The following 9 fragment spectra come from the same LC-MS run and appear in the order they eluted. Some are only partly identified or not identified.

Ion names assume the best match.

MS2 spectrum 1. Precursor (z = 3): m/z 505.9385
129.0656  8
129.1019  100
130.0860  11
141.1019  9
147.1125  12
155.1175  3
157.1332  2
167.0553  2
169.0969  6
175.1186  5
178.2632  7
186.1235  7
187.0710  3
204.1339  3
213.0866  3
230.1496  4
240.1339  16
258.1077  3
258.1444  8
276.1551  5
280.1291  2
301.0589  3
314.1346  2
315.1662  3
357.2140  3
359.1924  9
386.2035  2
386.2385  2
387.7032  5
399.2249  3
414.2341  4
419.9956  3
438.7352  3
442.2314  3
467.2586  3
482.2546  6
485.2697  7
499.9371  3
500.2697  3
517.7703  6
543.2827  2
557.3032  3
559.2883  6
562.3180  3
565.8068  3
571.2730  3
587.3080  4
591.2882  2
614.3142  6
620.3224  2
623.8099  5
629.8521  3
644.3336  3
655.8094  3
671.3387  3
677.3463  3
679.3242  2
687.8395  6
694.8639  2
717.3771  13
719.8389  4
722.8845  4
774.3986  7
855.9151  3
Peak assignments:
147.1125: y1
276.1551: y2
562.3180: y4
677.3463: y5
774.3986: y6
387.7032: y6^2+
565.8068: y9^2+
629.8521: y10^2+
722.8845: y12^2+
129.0656: b2
258.1077: b3
386.2035: b4
485.2697: b5
614.3142: b6
129.1019: y1-H2O
130.0860: y1-NH3
258.1444: y2-H2O
467.2586: b5-H2O
499.9371: p-H2O^3+
314.1346: int(PDT)
315.1662: int(GEK)
357.2140: int(EKV)
414.2341: int(GEKV)
442.2314: int(KPDT)
500.2697: p-H2O^3+ 13C
Assignment: AGEKVEKPDTK[+57.0215]EK (55%) or AGEKVEK[+57.0215]PDTKEK (15%)

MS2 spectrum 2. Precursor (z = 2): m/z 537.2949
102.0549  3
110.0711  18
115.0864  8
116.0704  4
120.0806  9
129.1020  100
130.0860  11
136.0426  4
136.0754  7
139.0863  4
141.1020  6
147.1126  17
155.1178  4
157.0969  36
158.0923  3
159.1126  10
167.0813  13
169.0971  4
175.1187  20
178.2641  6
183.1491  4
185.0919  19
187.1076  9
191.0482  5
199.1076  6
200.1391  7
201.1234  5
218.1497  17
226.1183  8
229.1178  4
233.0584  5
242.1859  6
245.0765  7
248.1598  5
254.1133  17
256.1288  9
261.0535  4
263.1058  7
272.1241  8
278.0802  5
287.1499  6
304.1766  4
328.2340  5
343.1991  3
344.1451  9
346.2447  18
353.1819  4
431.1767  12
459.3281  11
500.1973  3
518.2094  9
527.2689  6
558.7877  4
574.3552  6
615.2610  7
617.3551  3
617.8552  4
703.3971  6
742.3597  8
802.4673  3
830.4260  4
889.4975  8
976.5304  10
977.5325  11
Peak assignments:
147.1126: y1
218.1497: y2
346.2447: y3
459.3281: y4
574.3552: y5
703.3971: y6
802.4673: y7
889.4975: y8
976.5304: y9
185.0919: b2
272.1241: b3
615.2610: b6
129.1020: y1-H2O
130.0860: y1-NH3
200.1391: y2-H2O
201.1234: y2-NH3
328.2340: y3-H2O
343.1991: y6-H2O^2+
167.0813: b2-H2O
254.1133: b3-H2O
353.1819: b4-H2O
157.0969: a2
344.1451: int(VED)
431.1767: int(SVED)
102.0549: E immonium
977.5325: y9 13C
Assignment: PSSVEDIKAK (99%)
Intensity explained: 60%
Backbone bonds with an ion: 9 of 9
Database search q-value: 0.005
Species: Homo sapiens

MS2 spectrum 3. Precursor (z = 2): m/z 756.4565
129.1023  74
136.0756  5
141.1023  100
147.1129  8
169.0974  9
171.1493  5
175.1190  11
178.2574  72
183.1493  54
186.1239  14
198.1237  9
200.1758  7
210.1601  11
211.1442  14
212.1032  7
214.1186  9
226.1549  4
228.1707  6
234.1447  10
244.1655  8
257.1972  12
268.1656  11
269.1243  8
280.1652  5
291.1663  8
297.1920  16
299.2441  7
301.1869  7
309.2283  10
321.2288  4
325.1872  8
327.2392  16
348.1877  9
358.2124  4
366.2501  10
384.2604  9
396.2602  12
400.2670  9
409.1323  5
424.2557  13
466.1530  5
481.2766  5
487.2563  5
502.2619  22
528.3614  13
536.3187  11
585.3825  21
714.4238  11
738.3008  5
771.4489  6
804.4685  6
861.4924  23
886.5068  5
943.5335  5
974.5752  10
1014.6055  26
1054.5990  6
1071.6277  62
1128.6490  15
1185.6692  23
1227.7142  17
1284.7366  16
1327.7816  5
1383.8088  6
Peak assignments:
147.1129: y1
244.1655: y2
400.2670: y3
585.3825: y4
714.4238: y5
861.4924: y6
974.5752: y7
1071.6277: y8
536.3187: y8^2+
1185.6692: y9
1284.7366: y10
1383.8088: y11
228.1707: b2
327.2392: b3
129.1023: y1-H2O
226.1549: y2-H2O
1054.5990: y8-NH3
210.1601: b2-H2O
211.1442: b2-NH3
309.2283: b3-H2O
424.2557: b4-NH3
200.1758: a2
299.2441: a3
325.1872: int(NPL)
358.2124: int(PLF)
487.2563: int(PLFE)
Assignment: KVVNPLFEK[+57.0215]RPK (60%) or KVVNPLFE[+57.0215]KRPK (15%)

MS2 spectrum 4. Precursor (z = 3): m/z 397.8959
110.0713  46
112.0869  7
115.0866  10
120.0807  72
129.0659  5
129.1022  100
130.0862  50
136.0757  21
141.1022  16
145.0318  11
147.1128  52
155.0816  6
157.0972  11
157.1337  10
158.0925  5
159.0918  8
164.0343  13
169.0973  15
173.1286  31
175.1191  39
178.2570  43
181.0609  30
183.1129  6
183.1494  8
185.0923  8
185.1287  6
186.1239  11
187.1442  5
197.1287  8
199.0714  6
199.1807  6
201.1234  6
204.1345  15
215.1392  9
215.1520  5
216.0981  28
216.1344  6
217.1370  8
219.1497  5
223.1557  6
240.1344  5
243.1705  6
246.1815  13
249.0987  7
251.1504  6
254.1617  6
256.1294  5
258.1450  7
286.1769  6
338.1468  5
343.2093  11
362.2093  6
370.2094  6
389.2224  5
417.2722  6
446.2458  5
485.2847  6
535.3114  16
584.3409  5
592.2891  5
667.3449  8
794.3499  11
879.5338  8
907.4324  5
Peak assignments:
147.1128: y1
246.1815: y2
197.1287: y3^2+
879.5338: y7
216.0981: b2
129.1022: y1-H2O
130.0862: y1-NH3
199.0714: b2-NH3
362.2093: int(TLF)
370.2094: int(PSK[+57.0215])
584.3409: int(PSK[+57.0215]TL)
120.0807: F immonium
Assignment: SQPSK[+57.0215]TLFVK (70%)

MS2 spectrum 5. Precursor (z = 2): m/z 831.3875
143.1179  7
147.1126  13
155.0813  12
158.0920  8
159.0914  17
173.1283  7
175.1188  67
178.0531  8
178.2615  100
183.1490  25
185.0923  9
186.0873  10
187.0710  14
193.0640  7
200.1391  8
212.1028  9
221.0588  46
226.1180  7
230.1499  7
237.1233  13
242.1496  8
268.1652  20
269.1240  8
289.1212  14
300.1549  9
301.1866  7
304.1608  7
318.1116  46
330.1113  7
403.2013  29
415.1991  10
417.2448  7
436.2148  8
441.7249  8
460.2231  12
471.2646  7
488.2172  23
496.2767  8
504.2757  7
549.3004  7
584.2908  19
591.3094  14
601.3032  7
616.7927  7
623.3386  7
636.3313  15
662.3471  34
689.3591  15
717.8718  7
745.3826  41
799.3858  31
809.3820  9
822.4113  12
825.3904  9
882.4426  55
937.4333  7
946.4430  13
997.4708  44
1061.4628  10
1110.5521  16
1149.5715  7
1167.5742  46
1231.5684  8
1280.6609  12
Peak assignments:
175.1188: y1
304.1608: y2
417.2448: y3
504.2757: y4
591.3094: y5
662.3471: y6
809.3820: y7
946.4430: y8
1061.4628: y9
1231.5684: y11
221.0588: b2
318.1116: b3
488.2172: b5
601.3032: b6
158.0920: y1-NH3
745.3826: y7-CH4SO
882.4426: y8-CH4SO
997.4708: y9-CH4SO
1110.5521: y10-CH4SO
1167.5742: y11-CH4SO
1280.6609: y12-CH4SO
193.0640: a2
460.2231: a5
799.3858: p-CH4SO^2+
268.1652: int(GPL)
496.2767: int(PLGLD)
Assignment: M[+31.9898]GPLGLDHM[+15.9949]ASSIER (90%)
Intensity explained: 55%
Backbone bonds with an ion: 13 of 14
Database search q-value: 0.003
Species: Homo sapiens

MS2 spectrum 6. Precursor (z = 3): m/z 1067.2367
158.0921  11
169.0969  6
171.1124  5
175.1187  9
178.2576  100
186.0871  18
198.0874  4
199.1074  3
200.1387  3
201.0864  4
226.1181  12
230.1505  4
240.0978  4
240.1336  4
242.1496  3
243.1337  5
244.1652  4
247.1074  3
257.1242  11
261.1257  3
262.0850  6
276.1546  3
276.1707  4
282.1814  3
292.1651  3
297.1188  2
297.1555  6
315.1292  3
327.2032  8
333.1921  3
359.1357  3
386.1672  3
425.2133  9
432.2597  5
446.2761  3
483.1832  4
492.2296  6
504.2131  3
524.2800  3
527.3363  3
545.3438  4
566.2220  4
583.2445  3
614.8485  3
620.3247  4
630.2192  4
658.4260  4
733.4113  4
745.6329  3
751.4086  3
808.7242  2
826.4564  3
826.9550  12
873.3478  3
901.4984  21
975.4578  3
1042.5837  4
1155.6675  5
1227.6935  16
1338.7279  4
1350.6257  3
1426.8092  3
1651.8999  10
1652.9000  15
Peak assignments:
276.1546: y2
492.2296: y4
620.3247: y5
733.4113: y6
901.4984: y8
1227.6935: y11
1651.8999: y15
826.4564: y15^2+
186.0871: b2
257.1242: b3
386.1672: b4
1338.7279: y12-NH3
240.0978: b3-NH3
483.1832: b5-NH3
583.2445: b6-CH4SO
630.2192: b6-NH3
158.0921: a2
282.1814: int(PAL)
297.1188: int(AEN-H2O)
297.1555: int(PQA)
315.1292: int(AEN)
327.2032: int(PTK)
333.1921: int(GFK)
425.2133: int(PQAQ)
432.2597: int(GFKV)
446.2761: int(LGFK)
504.2131: int(ENM[+15.9949]L)
826.9550: y15^2+ 13C
1652.9000: y15 13C
Assignment: NAAENM[+15.9949]LEILGFKVPQAQPTKPALKSEEK with an M+2 precursor (90%)
Intensity explained: 46%
Backbone bonds with an ion: 10 of 28
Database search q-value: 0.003
Species: Homo sapiens

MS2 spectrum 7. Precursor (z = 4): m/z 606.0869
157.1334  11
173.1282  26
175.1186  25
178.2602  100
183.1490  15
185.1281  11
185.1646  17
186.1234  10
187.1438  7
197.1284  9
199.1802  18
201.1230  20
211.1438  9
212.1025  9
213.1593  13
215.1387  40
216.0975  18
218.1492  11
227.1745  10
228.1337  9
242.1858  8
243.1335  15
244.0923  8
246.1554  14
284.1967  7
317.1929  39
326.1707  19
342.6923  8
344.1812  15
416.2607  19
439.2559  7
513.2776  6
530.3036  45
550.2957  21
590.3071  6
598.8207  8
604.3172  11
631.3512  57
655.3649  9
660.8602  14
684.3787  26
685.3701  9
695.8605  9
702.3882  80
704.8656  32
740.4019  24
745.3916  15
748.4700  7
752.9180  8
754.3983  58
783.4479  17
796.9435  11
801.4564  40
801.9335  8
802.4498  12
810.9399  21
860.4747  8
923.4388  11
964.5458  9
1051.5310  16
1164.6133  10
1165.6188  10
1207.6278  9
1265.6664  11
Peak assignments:
175.1186: y1
246.1554: y2
317.1929: y3
416.2607: y4
530.3036: y5
631.3512: y6
702.3882: y7
801.4564: y8
243.1335: b2
344.1812: b3
704.8656: b13^2+
754.3983: b14^2+
810.9399: b15^2+
860.4747: b16^2+
513.2776: y5-NH3
684.3787: y7-H2O
342.6923: y7-H2O^2+
783.4479: y8-H2O
326.1707: b3-H2O
439.2559: b4-H2O
550.2957: b10-H2O^2+
695.8605: b13-H2O^2+
745.3916: b14-H2O^2+
801.9335: b15-H2O^2+
215.1387: a2
185.1646: int(VL-CO)
186.1234: int(KG)
213.1593: int(VL)
216.0975: int(TN)
242.1858: int(LK)
284.1967: int(LVA)
Assignment: EITLKGFRN[+0.9840]GSFGVLVATNVAAR (90%)
Intensity explained: 61%
Backbone bonds with an ion: 12 of 22
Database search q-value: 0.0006
Species: Homo sapiens

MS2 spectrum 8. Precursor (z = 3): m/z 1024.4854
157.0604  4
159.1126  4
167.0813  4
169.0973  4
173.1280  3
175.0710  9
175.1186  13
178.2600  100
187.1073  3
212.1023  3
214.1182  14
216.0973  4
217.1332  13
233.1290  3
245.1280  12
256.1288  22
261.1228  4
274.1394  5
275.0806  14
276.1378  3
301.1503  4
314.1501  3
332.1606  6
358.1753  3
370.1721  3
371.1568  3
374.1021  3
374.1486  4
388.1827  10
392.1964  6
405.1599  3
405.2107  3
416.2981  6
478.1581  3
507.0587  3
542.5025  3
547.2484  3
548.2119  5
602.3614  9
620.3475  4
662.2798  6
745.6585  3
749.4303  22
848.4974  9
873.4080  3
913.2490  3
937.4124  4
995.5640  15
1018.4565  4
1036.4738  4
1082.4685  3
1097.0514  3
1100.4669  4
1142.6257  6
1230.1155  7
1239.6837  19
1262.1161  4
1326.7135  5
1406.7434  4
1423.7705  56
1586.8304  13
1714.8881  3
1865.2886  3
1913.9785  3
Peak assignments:
175.1186: y1
416.2981: y3
602.3614: y5
749.4303: y6
848.4974: y7
995.5640: y8
1142.6257: y9
1239.6837: y10
620.3475: y10^2+
1326.7135: y11
1423.7705: y12
1586.8304: y13
1262.1161: y21^2+
175.0710: b2
274.1394: b3
388.1827: b4
548.2119: b5
1406.7434: y12-NH3
1230.1155: y21-CH4SO^2+
157.0604: b2-H2O
256.1288: b3-H2O
370.1721: b4-H2O
371.1568: b4-NH3
159.1126: int(SV-CO)
169.0973: int(SV-H2O)
187.1073: int(SV)
214.1182: int(VN)
216.0973: int(SQ)
217.1332: int(PF-CO)
233.1290: int(YP-CO)
245.1280: int(PF)
261.1228: int(YP)
275.0806: int(NC[+57.0215])
276.1378: int(M[+15.9949]K)
301.1503: int(SVN)
314.1501: int(PFS-H2O)
332.1606: int(PFS)
374.1486: int(VNC[+57.0215])
392.1964: int(PFF)
405.1599: int(C[+57.0215]PF)
478.1581: int(SQDM[+15.9949])
547.2484: int(PFSSQ)
662.2798: int(PFSSQD)
Assignment: SSVNC[+57.0215]PFSSQDM[+15.9949]KYPSPFFVFGEKIR with an M+1 precursor (95%)
Intensity explained: 70%
Backbone bonds with an ion: 15 of 25
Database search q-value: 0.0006
Species: Homo sapiens

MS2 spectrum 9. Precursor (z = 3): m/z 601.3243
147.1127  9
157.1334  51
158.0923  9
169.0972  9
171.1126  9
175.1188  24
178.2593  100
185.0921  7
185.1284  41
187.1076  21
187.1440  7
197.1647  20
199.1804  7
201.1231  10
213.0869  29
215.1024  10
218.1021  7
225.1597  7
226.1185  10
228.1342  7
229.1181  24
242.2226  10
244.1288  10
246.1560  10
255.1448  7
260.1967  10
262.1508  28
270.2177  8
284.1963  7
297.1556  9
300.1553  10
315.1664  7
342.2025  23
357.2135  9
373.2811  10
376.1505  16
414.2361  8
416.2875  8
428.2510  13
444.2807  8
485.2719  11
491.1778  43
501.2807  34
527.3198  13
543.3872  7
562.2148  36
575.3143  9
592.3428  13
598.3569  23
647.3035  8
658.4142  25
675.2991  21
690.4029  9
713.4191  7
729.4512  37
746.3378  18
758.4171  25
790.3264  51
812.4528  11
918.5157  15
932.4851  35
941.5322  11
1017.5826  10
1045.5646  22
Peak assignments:
543.3872: y5
658.4142: y6
729.4512: y7
185.1284: b2
675.2991: b6
746.3378: b7
284.1963: y3-H2O
157.1334: a2
647.3035: a6
Assignment: LAPDYDALDVAN[+0.9840]KIGII (90%)
Intensity explained: 19%
Backbone bonds with an ion: 6 of 16
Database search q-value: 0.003
Species: Homo sapiens

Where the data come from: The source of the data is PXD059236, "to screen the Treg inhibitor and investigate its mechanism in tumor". Source organism: Homo sapiens. The study repurposes the cardiac glycoside Lanatoside C (Lac) as an inhibitor of the FOXP3/RUNX1 complex in regulatory T cells. Lac causes proteasomal degradation of RUNX1. To find the E3 ligase responsible, HEK293T cells expressing tagged RUNX1 were treated with MG132 and Lac, and RUNX1 immunoprecipitates (with IgG control) were analysed by IP-MS in three biological replicates. 293T-RUNX1-Clu-Myc cells pretreated with MG132 (5 µM, 1 h), then Lac for 6 h; anti-RUNX1 or IgG immunoprecipitation, SDS-PAGE with silver staining, gel strips cut into 2 mm slices, in-gel digestion; Orbitrap Fusion Lumos LC-MS/MS. Enzymatic digestion was performed using trypsin. Data were collected with HCD fragmentation on Orbitrap Fusion Lumos.